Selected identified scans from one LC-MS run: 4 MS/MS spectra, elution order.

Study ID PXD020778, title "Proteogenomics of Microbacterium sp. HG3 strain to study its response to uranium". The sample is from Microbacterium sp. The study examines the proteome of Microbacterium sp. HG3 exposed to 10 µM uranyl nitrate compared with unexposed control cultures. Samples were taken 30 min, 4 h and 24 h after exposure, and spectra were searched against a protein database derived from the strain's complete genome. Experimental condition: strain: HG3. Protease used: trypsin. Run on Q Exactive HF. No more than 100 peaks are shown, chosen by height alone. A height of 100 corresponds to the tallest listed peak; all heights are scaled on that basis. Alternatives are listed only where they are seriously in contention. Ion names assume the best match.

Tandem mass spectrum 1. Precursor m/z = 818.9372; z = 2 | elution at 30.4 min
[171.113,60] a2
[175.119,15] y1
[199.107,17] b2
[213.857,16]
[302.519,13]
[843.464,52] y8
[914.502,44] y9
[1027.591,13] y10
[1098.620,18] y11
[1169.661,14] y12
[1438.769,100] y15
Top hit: TPPGDAAIAPLSGGEKR [probable, 90%]
Elemental formula: C70H117N21O24; Matched intensity: 92%; Neutral mass: 1635.860 Da

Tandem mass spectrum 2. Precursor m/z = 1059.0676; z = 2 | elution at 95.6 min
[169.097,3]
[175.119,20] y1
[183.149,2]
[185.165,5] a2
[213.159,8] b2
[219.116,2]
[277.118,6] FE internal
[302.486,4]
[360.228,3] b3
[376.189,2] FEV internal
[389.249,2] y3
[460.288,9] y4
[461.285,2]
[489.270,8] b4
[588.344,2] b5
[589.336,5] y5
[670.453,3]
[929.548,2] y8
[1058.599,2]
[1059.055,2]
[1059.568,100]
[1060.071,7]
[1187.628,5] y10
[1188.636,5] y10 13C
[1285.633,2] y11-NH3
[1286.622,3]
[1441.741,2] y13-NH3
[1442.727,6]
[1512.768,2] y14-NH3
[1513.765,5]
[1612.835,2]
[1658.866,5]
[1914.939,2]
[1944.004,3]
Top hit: VLFEVAGVDEELAREALTR [confident, 99%]
Elemental formula: C93H153N25O31; Matched intensity: 37%; Neutral mass: 2116.121 Da

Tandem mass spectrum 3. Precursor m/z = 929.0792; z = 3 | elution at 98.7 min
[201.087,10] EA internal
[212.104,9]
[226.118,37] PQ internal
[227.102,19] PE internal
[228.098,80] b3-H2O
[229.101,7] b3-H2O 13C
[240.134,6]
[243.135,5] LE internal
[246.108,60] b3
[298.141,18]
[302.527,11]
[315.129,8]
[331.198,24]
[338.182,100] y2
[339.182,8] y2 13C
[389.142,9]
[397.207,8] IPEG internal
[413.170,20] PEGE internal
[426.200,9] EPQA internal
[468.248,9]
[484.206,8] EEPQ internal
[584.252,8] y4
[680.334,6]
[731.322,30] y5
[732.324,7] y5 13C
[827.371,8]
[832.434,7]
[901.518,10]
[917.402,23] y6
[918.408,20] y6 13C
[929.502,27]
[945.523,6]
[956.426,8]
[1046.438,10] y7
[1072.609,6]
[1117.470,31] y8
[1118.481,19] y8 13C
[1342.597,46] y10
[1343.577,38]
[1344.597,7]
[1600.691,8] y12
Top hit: SSAIPEGEATLEEEPQAEWFMDYR [probable, 90%]
Elemental formula: C122H177N29O44S; Matched intensity: 72%; Neutral mass: 2784.216 Da

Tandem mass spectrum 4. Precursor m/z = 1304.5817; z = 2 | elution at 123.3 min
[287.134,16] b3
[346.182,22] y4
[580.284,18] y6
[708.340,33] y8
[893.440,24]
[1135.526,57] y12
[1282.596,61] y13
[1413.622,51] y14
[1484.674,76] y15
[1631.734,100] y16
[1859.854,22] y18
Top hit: GQTADFEDIFAMFNQGQGASFGGGR [probable, 90%]
Elemental formula: C113H162N32O38S; Matched intensity: 95%; Neutral mass: 2607.149 Da